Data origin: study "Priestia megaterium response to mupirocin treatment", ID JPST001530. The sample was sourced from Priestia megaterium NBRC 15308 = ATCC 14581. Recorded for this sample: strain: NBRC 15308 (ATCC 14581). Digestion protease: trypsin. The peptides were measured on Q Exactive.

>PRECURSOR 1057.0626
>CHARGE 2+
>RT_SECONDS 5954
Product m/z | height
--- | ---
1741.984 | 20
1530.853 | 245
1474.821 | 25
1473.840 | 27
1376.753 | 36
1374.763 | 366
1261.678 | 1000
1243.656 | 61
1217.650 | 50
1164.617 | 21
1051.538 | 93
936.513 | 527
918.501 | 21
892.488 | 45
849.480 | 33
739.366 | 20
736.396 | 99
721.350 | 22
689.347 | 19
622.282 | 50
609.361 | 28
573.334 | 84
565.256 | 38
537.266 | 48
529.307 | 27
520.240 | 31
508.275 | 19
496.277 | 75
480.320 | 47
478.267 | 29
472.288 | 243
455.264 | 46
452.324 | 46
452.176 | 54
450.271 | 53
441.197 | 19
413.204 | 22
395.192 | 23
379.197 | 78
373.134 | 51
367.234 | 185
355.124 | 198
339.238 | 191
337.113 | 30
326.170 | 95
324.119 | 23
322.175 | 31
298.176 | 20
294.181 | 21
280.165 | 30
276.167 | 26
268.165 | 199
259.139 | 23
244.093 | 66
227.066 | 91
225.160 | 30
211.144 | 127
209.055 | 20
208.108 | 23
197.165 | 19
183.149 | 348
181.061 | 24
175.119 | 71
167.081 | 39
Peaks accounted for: 175.119 [y1], 276.167 [y2], 472.288 [y4], 573.334 [y5], 736.396 [y6], 849.480 [y7], 936.513 [y8], 1051.538 [y9], 1164.617 [y10], 1261.678 [y11], 1374.763 [y12], 1473.840 [y13], 1530.853 [y14], 373.134 [b3], 739.366 [b7], 259.139 [y2-NH3], 455.264 [y4-NH3], 918.501 [y8-H2O], 1243.656 [y11-H2O], 227.066 [b2-H2O], 355.124 [b3-H2O], 452.176 [b4-H2O], 565.256 [b5-H2O], 622.282 [b6-H2O], 721.350 [b7-H2O], 183.149 [internal-PI-CO], 211.144 [internal-PI], 244.093 [internal-DQ], 268.165 [internal-PIG], 280.165 [internal-TPV-H2O], 298.176 [internal-TPV], 326.170 [internal-PID], 367.234 [internal-PIGV], 413.204 [internal-PIDS], 480.320 [internal-PIGVL], 689.347 [internal-PIDSIY]
Top hit: EDQPIGVLPIDSIYTPVTR (prob. 99%)
Modifications: none; Chemical formula: C95H153N23O31; Calculated mass: 2112.1103 Da; Explained intensity: 81%; Bond coverage: 14 of 18; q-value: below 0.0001; Neutral mass: 2112.111 Da